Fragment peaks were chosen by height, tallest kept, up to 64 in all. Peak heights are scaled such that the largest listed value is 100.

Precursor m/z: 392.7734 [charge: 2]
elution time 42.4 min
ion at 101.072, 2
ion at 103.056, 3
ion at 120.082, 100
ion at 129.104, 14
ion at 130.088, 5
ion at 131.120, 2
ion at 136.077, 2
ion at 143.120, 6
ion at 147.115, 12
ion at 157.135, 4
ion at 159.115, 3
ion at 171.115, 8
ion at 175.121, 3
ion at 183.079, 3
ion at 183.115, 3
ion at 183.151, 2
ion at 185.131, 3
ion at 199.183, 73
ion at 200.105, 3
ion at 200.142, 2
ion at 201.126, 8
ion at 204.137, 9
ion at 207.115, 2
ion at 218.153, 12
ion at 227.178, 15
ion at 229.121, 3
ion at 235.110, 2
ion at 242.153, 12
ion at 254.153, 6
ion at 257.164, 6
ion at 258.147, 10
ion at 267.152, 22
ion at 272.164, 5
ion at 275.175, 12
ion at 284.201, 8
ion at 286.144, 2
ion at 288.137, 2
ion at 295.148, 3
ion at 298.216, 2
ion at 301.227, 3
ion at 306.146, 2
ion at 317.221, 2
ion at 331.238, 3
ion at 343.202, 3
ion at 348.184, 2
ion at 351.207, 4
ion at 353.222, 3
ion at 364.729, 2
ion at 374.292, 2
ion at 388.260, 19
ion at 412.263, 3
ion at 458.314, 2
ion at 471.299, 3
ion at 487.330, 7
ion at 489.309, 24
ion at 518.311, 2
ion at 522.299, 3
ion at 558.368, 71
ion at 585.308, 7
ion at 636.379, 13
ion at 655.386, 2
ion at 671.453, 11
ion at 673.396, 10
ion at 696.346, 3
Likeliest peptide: LLAVIQK (50%); else LIAVLQK (50%)
The sequence fits with Ile and with Leu.
Assignments (top candidate):
ion at 101.072, 2 Q immonium
ion at 103.056, 3 none
ion at 120.082, 100 none
ion at 129.104, 14 y1-H2O
ion at 130.088, 5 y1-NH3
ion at 131.120, 2 none
ion at 136.077, 2 none
ion at 143.120, 6 none
ion at 147.115, 12 y1
ion at 157.135, 4 none
ion at 159.115, 3 none
ion at 171.115, 8 none
ion at 175.121, 3 none
ion at 183.079, 3 none
ion at 183.115, 3 none
ion at 183.151, 2 none
ion at 185.131, 3 none
ion at 199.183, 73 a2
ion at 200.105, 3 none
ion at 200.142, 2 none
ion at 201.126, 8 none
ion at 204.137, 9 none
ion at 207.115, 2 none
ion at 218.153, 12 none
ion at 227.178, 15 b2
ion at 229.121, 3 none
ion at 235.110, 2 none
ion at 242.153, 12 none
ion at 254.153, 6 none
ion at 257.164, 6 y2-H2O
ion at 258.147, 10 y2-NH3
ion at 267.152, 22 none
ion at 272.164, 5 none
ion at 275.175, 12 y2
ion at 284.201, 8 int LAV
ion at 286.144, 2 none
ion at 288.137, 2 none
ion at 295.148, 3 none
ion at 298.216, 2 b3
ion at 301.227, 3 none
ion at 306.146, 2 none
ion at 317.221, 2 none
ion at 331.238, 3 none
ion at 343.202, 3 none
ion at 348.184, 2 none
ion at 351.207, 4 none
ion at 353.222, 3 none
ion at 364.729, 2 none
ion at 374.292, 2 none
ion at 388.260, 19 y3
ion at 412.263, 3 int AVIQ
ion at 458.314, 2 none
ion at 471.299, 3 none
ion at 487.330, 7 y4
ion at 489.309, 24 none
ion at 518.311, 2 none
ion at 522.299, 3 none
ion at 558.368, 71 y5
ion at 585.308, 7 none
ion at 636.379, 13 none
ion at 655.386, 2 none
ion at 671.453, 11 y6
ion at 673.396, 10 none
ion at 696.346, 3 none

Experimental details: Sample conditions: material: bacterial cells; medium: meat simulation medium; time: exponential growth phase. The proteins were cleaved with trypsin. How were the spectra acquired? On Q Exactive HF-X, using HCD.